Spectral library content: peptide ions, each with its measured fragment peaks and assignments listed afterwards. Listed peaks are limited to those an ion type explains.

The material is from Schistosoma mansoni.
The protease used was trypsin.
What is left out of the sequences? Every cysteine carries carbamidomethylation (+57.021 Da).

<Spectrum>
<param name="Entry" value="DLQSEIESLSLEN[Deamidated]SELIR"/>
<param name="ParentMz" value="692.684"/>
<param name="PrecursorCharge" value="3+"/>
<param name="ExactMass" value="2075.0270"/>
<mz_values>158.092 175.119 199.071 201.123 215.139 216.098 217.082 227.174 229.118 243.134 245.077 288.203 312.155 330.167 357.177 401.286 427.183 530.330 555.242 617.362 686.340 732.387 843.419 861.429 974.514 1061.543</mz_values>
<intensity_values>4 33 5 55 6 3 8 3 12 12 3 18 4 5 7 6 6 12 8 66 5 84 19 100 14 54</intensity_values>
<label>"y1-NH3+" "y1+" "internal SE-H2O" "a2+" "internal EI-CO" "internal QS" "internal SE" "internal LI" "b2+" "internal EI" "internal EN[Deamidated]" "y2+" "internal SEI-H2O" "internal SEI" "b3+" "y3+" "b4-NH3+" "y4+" "b5-H2O+" "y5+" "b6+" "y6+" "y7-H2O+" "y7+" "y8+" "y9+"</label>
</Spectrum>
ID confidence: firm